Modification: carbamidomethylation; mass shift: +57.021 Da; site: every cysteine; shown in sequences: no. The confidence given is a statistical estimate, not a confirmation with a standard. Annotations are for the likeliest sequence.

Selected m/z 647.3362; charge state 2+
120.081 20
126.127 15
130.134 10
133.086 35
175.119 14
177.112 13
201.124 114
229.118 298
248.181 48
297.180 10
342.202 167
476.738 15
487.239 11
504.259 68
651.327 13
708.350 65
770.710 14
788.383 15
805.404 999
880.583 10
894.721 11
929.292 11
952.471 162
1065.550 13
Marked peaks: immonium F at 120.081; y1 at 175.119; a2 at 201.124; b2 at 229.118; b3 at 342.202; y8²⁺ at 476.738; y4-NH3 at 487.239; y4 at 504.259; y5 at 651.327; y6 at 708.350; y7-NH3 at 788.383; y7 at 805.404; y8 at 952.471; y9 at 1065.550
Peptide call: DLLFPGFPTMR
Confidence: 99%
Lower-ranked matches: none found
Theoretical neutral mass: 1292.6587 Da | Backbone bonds with an ion: 7 of 10 | Observed mass: 1292.658 Da

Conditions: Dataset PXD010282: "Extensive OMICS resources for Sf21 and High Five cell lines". Organisms in this study: Spodoptera frugiperda and Trichoplusia ni. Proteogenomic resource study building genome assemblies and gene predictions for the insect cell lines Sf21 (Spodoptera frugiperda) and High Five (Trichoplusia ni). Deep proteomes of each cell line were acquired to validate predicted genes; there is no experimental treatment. Experimental condition: strain: High Five; material: cells; extract: tryptic peptides, high pH reversed-phase prefractionated; method: MaxQuant Andromeda peak list, HCD FTMS. Proteolysis was carried out with trypsin. The peak lists were processed by MaxQuant, which moves fragments of known charge to their 1+ m/z.